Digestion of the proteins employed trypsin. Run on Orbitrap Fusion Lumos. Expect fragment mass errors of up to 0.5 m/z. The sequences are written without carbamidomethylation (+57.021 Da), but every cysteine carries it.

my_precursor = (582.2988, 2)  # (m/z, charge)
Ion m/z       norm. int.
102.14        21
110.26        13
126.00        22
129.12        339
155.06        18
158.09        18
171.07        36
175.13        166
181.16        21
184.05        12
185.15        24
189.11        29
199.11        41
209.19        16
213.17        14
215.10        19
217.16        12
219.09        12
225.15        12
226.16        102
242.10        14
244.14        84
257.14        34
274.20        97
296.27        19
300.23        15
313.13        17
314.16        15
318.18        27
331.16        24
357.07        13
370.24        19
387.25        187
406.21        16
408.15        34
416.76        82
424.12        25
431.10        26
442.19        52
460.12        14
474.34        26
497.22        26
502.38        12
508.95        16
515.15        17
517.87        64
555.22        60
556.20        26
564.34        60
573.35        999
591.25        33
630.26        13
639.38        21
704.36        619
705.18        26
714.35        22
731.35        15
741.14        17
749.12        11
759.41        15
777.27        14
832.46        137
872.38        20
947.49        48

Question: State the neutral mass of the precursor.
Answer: In daltons, 1162.583, from (m/z − 1.00728) × 2.

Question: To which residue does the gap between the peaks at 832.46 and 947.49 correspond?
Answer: The interval measures 115.03 and matches aspartate (D), residue mass 115.03.

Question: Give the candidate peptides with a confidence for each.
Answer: {"ESDKMWLVR": "99%"}

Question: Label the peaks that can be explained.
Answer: 102.14 [a1], 175.13 [y1], 189.11 [a2], 199.11 [b2-H2O], 257.14 [y2-NH3], 274.20 [y2], 387.25 [y3], 416.76 [y6²⁺], 442.19 [b4-H2O], 474.34 [y7²⁺], 517.87 [y8²⁺], 591.25 [b5], 704.36 [y5], 705.18 [y5 M+1], 832.46 [y6], 872.38 [b7-H2O], 947.49 [y7]

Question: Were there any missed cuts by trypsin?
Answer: It contains 1, located after K4.

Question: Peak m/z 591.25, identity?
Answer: Ion b5 is the peak at m/z 591.25: the first 5 residues (ESDKM), charge 1+.

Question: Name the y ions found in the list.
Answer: y1, y2, y3, y5, y6, y7 and y8.